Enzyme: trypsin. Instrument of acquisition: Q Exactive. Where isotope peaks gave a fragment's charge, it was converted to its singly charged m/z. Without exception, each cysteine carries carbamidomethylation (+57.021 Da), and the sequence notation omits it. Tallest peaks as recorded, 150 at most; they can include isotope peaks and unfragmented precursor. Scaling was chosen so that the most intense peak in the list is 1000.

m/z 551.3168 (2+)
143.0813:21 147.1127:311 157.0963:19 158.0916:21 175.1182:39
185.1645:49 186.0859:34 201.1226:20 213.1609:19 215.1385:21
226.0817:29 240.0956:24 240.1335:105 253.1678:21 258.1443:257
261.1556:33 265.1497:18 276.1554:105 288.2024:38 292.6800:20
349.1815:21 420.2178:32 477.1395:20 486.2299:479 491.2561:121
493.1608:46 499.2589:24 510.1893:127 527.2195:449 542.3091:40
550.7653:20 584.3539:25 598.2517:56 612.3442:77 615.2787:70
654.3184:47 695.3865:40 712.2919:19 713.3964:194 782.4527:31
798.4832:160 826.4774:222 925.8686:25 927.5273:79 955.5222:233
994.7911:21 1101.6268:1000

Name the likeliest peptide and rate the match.
LRDNITIEK
Probability: 0.98

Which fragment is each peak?
y1 = 147.1127; b2-17 = 253.1678; y2-18 = 258.1443; y2 = 276.1554; b4 = 499.2589; precursor-18(2+) = 542.3091; a5 = 584.3539; b5 = 612.3442; b6-18 = 695.3865; b6 = 713.3964; a7 = 798.4832; b7 = 826.4774; a8 = 927.5273; b8 = 955.5222; precursor = 1101.6268

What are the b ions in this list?
b4, b5, b6, b7 and b8.

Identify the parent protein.
Mediator of RNA polymerase II transcription subunit 14 (rgr-1, Q03570), residues 382 to 390.